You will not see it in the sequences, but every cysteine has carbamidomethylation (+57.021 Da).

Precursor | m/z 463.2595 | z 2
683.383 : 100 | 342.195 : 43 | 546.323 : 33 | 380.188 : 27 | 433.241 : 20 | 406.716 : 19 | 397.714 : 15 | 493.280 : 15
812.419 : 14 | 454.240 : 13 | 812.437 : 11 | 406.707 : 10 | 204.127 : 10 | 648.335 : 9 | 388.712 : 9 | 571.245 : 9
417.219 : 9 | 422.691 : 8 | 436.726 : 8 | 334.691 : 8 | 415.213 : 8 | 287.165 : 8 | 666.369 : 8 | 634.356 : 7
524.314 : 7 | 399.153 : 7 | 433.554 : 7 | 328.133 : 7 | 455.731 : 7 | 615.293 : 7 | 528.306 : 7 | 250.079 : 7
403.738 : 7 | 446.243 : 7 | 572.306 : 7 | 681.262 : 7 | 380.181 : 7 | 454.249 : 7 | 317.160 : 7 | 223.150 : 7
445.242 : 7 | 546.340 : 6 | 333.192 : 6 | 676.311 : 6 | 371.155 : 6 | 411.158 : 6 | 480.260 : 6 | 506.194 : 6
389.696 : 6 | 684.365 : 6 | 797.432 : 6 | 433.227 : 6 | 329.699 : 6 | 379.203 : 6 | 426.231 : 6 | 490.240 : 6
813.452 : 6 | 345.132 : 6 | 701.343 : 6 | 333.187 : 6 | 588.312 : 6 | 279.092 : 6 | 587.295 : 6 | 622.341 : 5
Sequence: LEHIQTGK (good)
Mods: none; Formula: C40H68N12O13; Mass error: +1.7 ppm; Matched intensity: 45%; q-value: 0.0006; Measured neutral mass: 924.504 Da; Stretches of unproven order: Q5-K8
Peak labels: 333.192 y6-18^2+, 342.195 y6^2+, 380.188 b3, 397.714 y7-18^2+, 406.716 y7^2+, 433.241 y4, 454.249 precursor-18^2+, 480.260 int HIQT, 493.280 b4, 546.323 y5, 683.383 y6, 812.419 y7

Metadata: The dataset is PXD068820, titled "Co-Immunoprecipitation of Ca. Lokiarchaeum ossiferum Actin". Species of origin: Candidatus Lokiarchaeum ossiferum. The study asks which proteins interact with the archaeal actin homologue (Lokiactin) in the Asgard archaeon Candidatus Lokiarchaeum ossiferum, as part of work on actin-dependent protrusion dynamics and crawling motility. Formaldehyde-crosslinked enrichment cultures were lysed, and Lokiactin complexes were immunoprecipitated with an anti-Lokiactin antibody, with IgG beads as the negative control, in replicate pull-downs. Sample conditions: material: formaldehyde-crosslinked cell lysate; treatment: anti-Lokiactin antibody pull-down; extract: immunoprecipitation, on-bead digest. The peptides result from digestion with trypsin. Instrument: timsTOF HT.